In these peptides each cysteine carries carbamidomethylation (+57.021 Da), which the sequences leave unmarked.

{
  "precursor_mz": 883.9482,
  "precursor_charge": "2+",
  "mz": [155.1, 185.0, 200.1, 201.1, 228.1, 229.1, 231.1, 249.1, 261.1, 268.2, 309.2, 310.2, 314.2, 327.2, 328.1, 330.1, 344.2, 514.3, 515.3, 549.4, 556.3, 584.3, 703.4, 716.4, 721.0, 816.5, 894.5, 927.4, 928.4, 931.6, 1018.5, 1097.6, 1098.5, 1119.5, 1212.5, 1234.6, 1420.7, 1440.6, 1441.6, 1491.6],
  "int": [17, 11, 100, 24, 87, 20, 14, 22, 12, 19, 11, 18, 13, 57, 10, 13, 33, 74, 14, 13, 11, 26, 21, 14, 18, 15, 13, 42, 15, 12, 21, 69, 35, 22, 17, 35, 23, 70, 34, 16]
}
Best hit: none found

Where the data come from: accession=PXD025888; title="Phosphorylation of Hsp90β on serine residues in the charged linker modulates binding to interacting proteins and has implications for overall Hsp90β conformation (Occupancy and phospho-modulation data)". Species of origin: Homo sapiens. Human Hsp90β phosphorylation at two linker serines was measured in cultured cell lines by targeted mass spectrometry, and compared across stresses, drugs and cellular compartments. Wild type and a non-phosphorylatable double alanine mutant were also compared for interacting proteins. MS instrument: Orbitrap Fusion. Fragment masses are of low resolution, good to about 0.5 m/z.